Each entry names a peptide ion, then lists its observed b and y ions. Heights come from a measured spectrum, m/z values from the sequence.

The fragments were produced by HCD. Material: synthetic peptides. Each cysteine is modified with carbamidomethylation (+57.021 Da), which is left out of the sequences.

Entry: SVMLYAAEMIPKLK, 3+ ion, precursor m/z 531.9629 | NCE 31
485.345; 999 = y4
187.108; 578 = b2
929.549; 490 = y8
1000.586; 454 = y9
147.113; 369 = y1
858.512; 357 = y7
582.328; 314 = y10^2
704.391; 283 = y12^2
1163.649; 262 = y10
729.469; 238 = y6
318.148; 187 = b3
638.870; 183 = y11^2
598.429; 176 = y5
260.197; 151 = y2
500.797; 104 = y9^2
465.278; 93 = y8^2

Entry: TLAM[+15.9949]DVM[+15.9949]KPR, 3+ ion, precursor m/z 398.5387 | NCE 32
761.397; 999 = y6
272.172; 880 = y2
490.239; 780 = y8^2
547.302; 597 = y4
400.267; 472 = y3
454.720; 459 = y7^2
646.370; 375 = y5
215.139; 369 = b2
381.202; 251 = y6^2
175.119; 198 = y1
323.689; 174 = y5^2
546.781; 77 = y9^2
274.155; 64 = y4^2
908.433; 56 = y7
286.176; 29 = b3

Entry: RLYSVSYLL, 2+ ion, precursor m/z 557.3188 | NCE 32
869.452; 999 = b7
706.388; 455 = b6
982.536; 199 = b8
245.186; 180 = y2
132.102; 167 = y1
619.356; 96 = b5
520.288; 60 = b4
353.698; 22 = b6^2
433.256; 12 = b3

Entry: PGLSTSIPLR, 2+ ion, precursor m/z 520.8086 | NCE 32
773.452; 999 = y7
943.557; 791 = y9
155.081; 723 = b2
686.420; 412 = y6
886.536; 317 = y8
585.372; 297 = y5
385.256; 294 = y3
268.166; 283 = b3
498.340; 95 = y4
355.198; 95 = b4
175.119; 93 = y1
456.245; 19 = b5
543.277; 17 = b6
656.361; 15 = b7
288.203; 9 = y2
753.414; 2 = b8

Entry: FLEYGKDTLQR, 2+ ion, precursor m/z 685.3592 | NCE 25
555.283; 999 = y9^2
817.453; 829 = y7
261.160; 692 = b2
980.516; 686 = y8
1109.559; 579 = y9
390.202; 572 = b3
611.825; 473 = y10^2
490.762; 433 = y8^2
632.336; 369 = y5
517.309; 289 = y4
760.431; 175 = y6
853.409; 158 = b7
175.119; 149 = y1
553.266; 100 = b4
1195.599; 74 = b10
303.178; 72 = y2
409.230; 47 = y7^2
416.262; 46 = y3
610.287; 46 = b5
738.382; 41 = b6
1222.643; 28 = y10
954.457; 23 = b8
1067.541; 22 = b9

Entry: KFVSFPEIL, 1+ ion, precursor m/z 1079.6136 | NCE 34
609.340; 999 = b5
471.281; 557 = y4
375.239; 297 = b3
618.350; 173 = y5
948.519; 162 = b8
462.271; 149 = b4
835.435; 128 = b7
276.171; 126 = b2
245.186; 96 = y2
706.392; 34 = b6
132.102; 21 = y1
374.229; 17 = y3
705.382; 11 = y6

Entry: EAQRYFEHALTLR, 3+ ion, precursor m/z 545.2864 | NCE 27
531.244; 999 = b8^2
573.372; 978 = y5
502.335; 652 = y4
566.762; 584 = b9^2
355.719; 582 = y6^2
924.421; 466 = b7
710.431; 210 = y6
389.251; 186 = y3
717.386; 158 = y11^2
175.119; 119 = y1
623.304; 103 = b10^2
795.378; 83 = b6
752.905; 69 = y12^2
648.310; 65 = b5
575.306; 60 = y9^2
288.203; 54 = y2
493.775; 53 = y8^2
673.828; 52 = b11^2
839.473; 50 = y7
653.357; 50 = y10^2
398.193; 46 = b6^2
420.240; 43 = y7^2
462.714; 26 = b7^2
485.247; 26 = b4
201.087; 21 = b2
730.370; 17 = b12^2

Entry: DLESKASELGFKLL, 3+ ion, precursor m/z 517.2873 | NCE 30
132.102; 999 = y1
577.371; 723 = y5
661.372; 718 = y12^2
229.118; 714 = b2
245.186; 523 = y2
596.850; 521 = y11^2
860.400; 312 = b8
373.281; 227 = y3
520.349; 192 = y4
977.567; 191 = y9
690.455; 139 = y6
358.161; 114 = b3
553.334; 111 = y10^2
345.731; 110 = y6^2
906.529; 109 = y8

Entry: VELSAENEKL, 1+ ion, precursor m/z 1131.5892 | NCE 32
503.282; 999 = y4
229.118; 920 = b2
872.400; 776 = b8
260.197; 678 = y2
790.394; 669 = y7
703.362; 603 = y6
903.478; 535 = y8
632.325; 460 = y5
629.314; 436 = b6
342.202; 370 = b3
743.357; 320 = b7
500.271; 281 = b5
389.239; 192 = y3
1000.495; 167 = b9
429.234; 148 = b4
1032.521; 139 = y9